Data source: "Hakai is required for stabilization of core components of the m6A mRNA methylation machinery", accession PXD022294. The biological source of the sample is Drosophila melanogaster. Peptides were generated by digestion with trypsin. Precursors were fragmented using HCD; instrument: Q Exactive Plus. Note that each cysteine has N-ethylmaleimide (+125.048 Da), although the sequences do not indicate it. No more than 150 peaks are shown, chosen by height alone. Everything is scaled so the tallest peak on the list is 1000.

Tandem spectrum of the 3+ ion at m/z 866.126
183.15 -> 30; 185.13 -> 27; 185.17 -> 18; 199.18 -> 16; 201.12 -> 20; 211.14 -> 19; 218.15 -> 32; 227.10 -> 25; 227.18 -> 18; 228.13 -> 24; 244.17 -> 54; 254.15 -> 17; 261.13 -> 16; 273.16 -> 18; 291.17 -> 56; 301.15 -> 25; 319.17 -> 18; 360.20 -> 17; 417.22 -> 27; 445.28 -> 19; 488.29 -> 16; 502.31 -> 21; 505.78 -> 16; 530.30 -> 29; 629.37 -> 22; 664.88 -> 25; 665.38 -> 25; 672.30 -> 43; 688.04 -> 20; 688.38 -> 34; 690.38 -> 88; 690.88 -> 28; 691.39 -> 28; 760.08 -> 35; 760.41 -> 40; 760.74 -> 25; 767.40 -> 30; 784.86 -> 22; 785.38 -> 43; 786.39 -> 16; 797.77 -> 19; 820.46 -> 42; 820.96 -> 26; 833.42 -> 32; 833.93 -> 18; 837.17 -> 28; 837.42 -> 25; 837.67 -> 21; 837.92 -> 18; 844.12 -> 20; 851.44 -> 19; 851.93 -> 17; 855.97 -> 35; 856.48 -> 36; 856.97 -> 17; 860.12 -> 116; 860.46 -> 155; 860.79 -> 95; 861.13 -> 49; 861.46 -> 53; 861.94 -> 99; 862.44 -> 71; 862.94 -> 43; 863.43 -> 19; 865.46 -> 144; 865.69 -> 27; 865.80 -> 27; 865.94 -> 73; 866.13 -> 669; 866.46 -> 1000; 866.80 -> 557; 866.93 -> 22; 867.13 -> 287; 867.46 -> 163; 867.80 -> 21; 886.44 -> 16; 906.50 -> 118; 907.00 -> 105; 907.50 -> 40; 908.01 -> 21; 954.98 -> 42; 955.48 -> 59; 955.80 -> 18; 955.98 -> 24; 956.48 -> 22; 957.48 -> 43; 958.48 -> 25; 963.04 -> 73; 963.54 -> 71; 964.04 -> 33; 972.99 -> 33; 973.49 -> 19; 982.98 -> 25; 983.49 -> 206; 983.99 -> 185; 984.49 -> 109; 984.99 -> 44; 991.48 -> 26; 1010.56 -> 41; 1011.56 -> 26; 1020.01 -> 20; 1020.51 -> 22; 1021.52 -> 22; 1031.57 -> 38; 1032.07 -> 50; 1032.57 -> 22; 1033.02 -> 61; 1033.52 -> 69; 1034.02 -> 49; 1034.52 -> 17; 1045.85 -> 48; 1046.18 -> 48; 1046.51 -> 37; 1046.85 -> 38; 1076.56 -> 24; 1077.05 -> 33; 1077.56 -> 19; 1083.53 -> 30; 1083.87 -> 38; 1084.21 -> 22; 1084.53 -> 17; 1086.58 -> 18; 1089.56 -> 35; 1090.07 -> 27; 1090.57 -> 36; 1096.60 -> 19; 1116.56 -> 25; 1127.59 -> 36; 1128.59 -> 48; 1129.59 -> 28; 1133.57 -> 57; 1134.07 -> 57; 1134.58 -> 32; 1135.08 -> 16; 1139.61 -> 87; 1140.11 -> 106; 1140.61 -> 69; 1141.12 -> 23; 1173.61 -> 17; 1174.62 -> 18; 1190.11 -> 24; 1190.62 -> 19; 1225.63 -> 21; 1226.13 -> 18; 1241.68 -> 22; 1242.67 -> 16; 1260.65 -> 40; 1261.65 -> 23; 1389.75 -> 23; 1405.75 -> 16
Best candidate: (ac)-YISEHLTAPVDELGRDSLINIAK
Posterior probability: 0.35
Observed mass: 2595.356 Da
Peak identities: 866.46 precursor³⁺ M+1 | 866.13 precursor³⁺ | 866.80 precursor³⁺ M+2 | 867.13 precursor³⁺ M+3 | 860.46 precursor-H2O³⁺ M+1 | 906.50 y17²⁺ | 860.12 precursor-H2O³⁺ | 1140.11 y21²⁺ M+1 | 907.00 y17²⁺ M+1 | 860.79 precursor-H2O³⁺ M+2 | 1139.61 y21²⁺ | 963.04 y18²⁺ | 963.54 y18²⁺ M+1 | 1140.61 y21²⁺ M+2 | 1134.07 b20²⁺ M+1 | 1133.57 b20²⁺ | 291.17 a2 | 1032.07 y19²⁺ M+1 | 861.13 precursor-H2O³⁺ M+3 | 785.38 b6 | 957.48 b8 | 672.30 b5 | 820.46 y15²⁺ | 760.41 y21³⁺ M+1 | 907.50 y17²⁺ M+2 | 1031.57 y19²⁺ | 855.97 y16²⁺ | 760.08 y21³⁺ | 1077.05 b19²⁺ M+1 | 964.04 y18²⁺ M+2 | 218.15 y2 | 1134.58 b20²⁺ M+2 | 820.96 y15²⁺ M+1 | 760.74 y21³⁺ M+2 | 301.15 b2-H2O | 664.88 y12²⁺ | 665.38 y12²⁺ M+1 | 958.48 b8 M+1 | 1190.11 b21²⁺ | 1076.56 b19²⁺ | 1141.12 y21²⁺ M+3 | 1020.51 b18²⁺ M+1 | 1032.57 y19²⁺ M+2 | 1225.63 b22²⁺ | 908.01 y17²⁺ M+3 | 1020.01 b18²⁺ | 201.12 y2-NH3 | 1077.56 b19²⁺ M+2 | 797.77 y22³⁺ | 445.28 y4 | 1226.13 b22²⁺ M+1 | 319.17 b2 | 1135.08 b20²⁺ M+3 | 886.44 b7 | 786.39 b6 M+1